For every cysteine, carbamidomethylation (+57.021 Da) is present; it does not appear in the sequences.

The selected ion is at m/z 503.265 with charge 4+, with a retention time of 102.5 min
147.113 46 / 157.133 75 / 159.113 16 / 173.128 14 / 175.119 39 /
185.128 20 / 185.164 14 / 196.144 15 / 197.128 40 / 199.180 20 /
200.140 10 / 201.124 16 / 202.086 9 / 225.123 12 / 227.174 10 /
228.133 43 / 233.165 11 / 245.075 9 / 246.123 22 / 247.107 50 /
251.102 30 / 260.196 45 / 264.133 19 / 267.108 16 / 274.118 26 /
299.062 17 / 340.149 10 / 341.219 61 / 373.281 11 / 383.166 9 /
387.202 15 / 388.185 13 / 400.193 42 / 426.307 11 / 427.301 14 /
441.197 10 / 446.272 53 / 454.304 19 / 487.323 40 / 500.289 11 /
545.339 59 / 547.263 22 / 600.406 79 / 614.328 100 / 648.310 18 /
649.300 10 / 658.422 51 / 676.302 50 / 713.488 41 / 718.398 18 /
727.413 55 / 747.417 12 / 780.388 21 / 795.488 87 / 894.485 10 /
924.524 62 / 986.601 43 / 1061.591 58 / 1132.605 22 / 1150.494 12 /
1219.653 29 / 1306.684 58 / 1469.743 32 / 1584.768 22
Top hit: AIQLDYSSAHEHLVSALR (secure)
Modified residues: none | Formula: C88H140N26O28 | Theoretical neutral mass: 2009.0330 Da | Cleavages seen: 12 of 17 | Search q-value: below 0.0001 | From protein: 26S proteasome regulatory subunit RPN3 (G4LV41) | Location: 159-176 | Stretches of unproven order: A1-I2, Q3-L4, S8-A9, S15-L17
Labelled peaks:
157.133: a2
175.119: y1
185.128: b2
383.166: internal-SSAH
446.272: y4
545.339: y5
658.422: y6
795.488: y7
924.524: y8
1061.591: y9
1219.653: y11
1306.684: y12
1469.743: y13
1584.768: y14
Probable second peptide in the scan: QYILNIIK (2+, m/z 502.81): y1 147.113, y2 260.196, y3 373.281, y4 487.323, y5 600.406, y6 713.488

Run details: Organism of origin: Schistosoma mansoni. Conditions of this sample: material: male posterior third (back end); time: adult, 45 days after mouse infection; sex: male. Peptides were produced with trypsin as the protease.